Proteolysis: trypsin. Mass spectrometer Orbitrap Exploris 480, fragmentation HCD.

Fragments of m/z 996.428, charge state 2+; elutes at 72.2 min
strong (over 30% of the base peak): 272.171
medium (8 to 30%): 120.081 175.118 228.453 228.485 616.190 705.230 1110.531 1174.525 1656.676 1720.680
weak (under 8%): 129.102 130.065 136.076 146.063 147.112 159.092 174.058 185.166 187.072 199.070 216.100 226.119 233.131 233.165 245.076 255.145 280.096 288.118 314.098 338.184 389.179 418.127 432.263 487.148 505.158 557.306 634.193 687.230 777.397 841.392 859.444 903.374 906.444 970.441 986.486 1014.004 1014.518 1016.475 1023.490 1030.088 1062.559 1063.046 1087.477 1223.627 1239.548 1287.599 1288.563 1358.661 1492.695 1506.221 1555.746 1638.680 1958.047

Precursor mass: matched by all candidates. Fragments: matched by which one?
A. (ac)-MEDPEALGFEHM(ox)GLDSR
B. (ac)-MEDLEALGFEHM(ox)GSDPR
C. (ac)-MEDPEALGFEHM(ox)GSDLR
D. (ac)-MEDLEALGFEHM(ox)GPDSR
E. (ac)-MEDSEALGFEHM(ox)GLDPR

(E)

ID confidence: 0.99
Ion assignments: 272.171 [y2]; 1656.676 [b15-CH4SO]; 616.190 [b5-H2O]; 120.081 [imm(F)]; 175.118 [y1]; 1174.525 [y10]; 1720.680 [b15]; 705.230 [b6]; 1110.531 [y10-CH4SO]; 418.127 [b3]; 505.158 [b4]; 245.076 [internal ED]; 487.148 [b4-H2O]; 1287.599 [y11]; 174.058 [b1]; 970.441 [y8]; 255.145 [y2-NH3]; 634.193 [b5]; 687.230 [b6-H2O]; 777.397 [y7-CH4SO]; 906.444 [y8-CH4SO]; 841.392 [y7]; 1358.661 [y12]; 557.306 [y5]; 146.063 [a1]; 288.118 [internal SEA]